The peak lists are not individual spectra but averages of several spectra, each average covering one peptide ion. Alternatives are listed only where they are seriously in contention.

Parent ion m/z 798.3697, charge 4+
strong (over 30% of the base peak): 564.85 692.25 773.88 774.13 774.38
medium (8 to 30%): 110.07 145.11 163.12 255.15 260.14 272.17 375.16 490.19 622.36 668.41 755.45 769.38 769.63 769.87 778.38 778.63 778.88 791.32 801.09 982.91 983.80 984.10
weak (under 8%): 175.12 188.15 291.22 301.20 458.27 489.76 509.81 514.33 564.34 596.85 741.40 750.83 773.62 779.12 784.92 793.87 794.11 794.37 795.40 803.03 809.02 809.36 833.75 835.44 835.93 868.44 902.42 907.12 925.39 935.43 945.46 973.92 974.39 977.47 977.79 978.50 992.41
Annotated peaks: [(110.07, "Imm-H"), (145.11, "tag ion"), (175.12, "y1"), (255.15, "y2-NH3"), (260.14, "b1"), (272.17, "y2"), (375.16, "b2"), (458.27, "y4"), (490.19, "b3"), (514.33, "y8²⁺"), (564.85, "y9²⁺"), (622.36, "y10²⁺"), (668.41, "y6"), (692.25, "b5"), (750.83, "b12-H3PO4²⁺"), (755.45, "y7"), (773.88, "parent-H3PO4⁴⁺"), (774.13, "parent-H3PO4⁴⁺ iso1"), (774.38, "parent-H3PO4⁴⁺ iso2"), (791.32, "b6"), (793.87, "parent-H2O⁴⁺"), (794.11, "parent-NH3⁴⁺"), (794.37, "parent-NH3⁴⁺ iso1"), (833.75, "y20³⁺"), (925.39, "b15-H3PO4²⁺"), (974.39, "b15²⁺"), (977.79, "y24³⁺"), (982.91, "b16-H3PO4²⁺")]
Interpretation: [+144.1021]-DDDSDVHS[+79.9663]PRYSFSDDTK[+144.1021]SPLSVPR
Confidence in the match: 80%
Other candidates: [+144.1021]-DDDSDVHSPRYS[+79.9663]FSDDTK[+144.1021]SPLSVPR, 15%
Protein match: Sorbin and SH3 domain-containing protein 1 (Sorbs1, Q62417)

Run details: The sample material stems from Mus musculus. Fragmentation by HCD.